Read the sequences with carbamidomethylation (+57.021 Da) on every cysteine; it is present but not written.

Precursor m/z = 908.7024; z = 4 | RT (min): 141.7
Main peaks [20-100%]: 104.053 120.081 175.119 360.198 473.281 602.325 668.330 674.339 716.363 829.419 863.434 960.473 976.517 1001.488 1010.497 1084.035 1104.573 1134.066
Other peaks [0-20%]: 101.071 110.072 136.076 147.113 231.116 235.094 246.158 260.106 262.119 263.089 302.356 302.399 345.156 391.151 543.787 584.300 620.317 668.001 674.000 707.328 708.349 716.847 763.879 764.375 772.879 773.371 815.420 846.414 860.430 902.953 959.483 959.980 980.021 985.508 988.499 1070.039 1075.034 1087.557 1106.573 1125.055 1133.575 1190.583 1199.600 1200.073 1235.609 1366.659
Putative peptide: NAPLHSPPSEHYTIIFNTFVMMQLFNEINAR
Estimated probability: 0.99
Modifications: none; Calculated mass: 3630.7752 Da; Error: +1.5 ppm; Matched intensity: 86%; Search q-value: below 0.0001; Residues whose order the peaks leave open: N1-S6, P7-I14
Annotated peaks: 175.12: y(1); 246.16: y(2); 360.20: y(3); 473.28: y(4); 602.33: y(5); 716.36: y(6); 863.43: y(7); 976.52: y(8); 1104.57: y(9); 1235.61: y(10); 1366.66: y(11); 620.32: b(6); 772.88: b(14)^2; 829.42: b(15)^2; 902.95: b(16)^2; 959.98: b(17)^2; 1010.50: b(18)^2; 674.00: b(18)^3; 1084.04: b(19)^2; 1133.58: b(20)^2; 846.41: y(7)-17; 959.48: y(8)-17; 1087.56: y(9)-17; 543.79: y(9)-18^2; 707.33: b(13)-18^2; 763.88: b(14)-18^2; 764.38: b(14)-17^2; 1001.49: b(18)-18^2; 1075.03: b(19)-18^2; 1125.06: b(20)-17^2; 1190.58: b(21)-17^2; 231.12: internal-VM; 235.09: internal-MM-28; 260.11: internal-MQ; 262.12: internal-FN; 263.09: internal-MM; 391.15: internal-MMQ; 101.07: immonium Q; 104.05: immonium M; 110.07: immonium H; 120.08: immonium F; 136.08: immonium Y; 674.34: b(18)^3 isotope; 773.37: b(14)^2 isotope; 960.47: b(17)^2 isotope; 1134.07: b(20)^2 isotope

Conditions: Species in the dataset: Mus musculus and Rattus norvegicus. Recorded for this sample: material: brain membrane fraction; treatment: none (input membranes); method: Q Exactive HF-X, HCD top25. The peptides result from digestion with trypsin. Fragmentation = HCD.